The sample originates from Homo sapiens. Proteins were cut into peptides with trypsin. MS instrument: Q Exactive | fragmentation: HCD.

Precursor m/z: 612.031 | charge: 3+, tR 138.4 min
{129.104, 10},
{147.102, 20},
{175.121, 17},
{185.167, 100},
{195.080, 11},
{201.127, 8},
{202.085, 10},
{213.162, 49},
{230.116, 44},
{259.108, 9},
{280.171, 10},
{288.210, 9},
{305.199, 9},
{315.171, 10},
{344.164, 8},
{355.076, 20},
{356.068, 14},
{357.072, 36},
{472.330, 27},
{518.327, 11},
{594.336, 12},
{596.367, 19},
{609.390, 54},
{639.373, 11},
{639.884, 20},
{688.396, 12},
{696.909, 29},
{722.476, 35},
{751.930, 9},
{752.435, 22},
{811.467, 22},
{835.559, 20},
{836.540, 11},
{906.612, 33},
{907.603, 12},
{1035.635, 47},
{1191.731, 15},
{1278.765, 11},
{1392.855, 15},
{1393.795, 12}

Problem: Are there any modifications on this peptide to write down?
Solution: No, there is none to report.

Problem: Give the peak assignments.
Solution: 175.121 y1 +R | 288.210 y2 +L | 472.330 y4 +AI | 609.390 y5 +H | 305.199 y5²⁺ | 722.476 y6 +I | 835.559 y7 +L | 1035.635 y9 +EA | 518.327 y9²⁺ | 1191.731 y11 +GV | 596.367 y11²⁺ | 1278.765 y12 +S | 639.884 y12²⁺ | 696.909 y13²⁺ +N | 811.467 y15²⁺ +TQ | 213.162 b2 +LV | 688.396 y13-NH3²⁺ | 751.930 y14-H2O²⁺ | 185.167 a2 | 201.127 internal VT | 202.085 internal NS | 230.116 internal TQ | 259.108 internal NSG

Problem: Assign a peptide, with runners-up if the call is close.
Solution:
1. LVTQNSGVEALIHAILR 0.99

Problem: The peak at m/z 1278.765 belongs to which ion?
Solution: You are looking at y12 at m/z 1278.765, which corresponds to the last 12 residues (SGVEALIHAILR), charge 1+.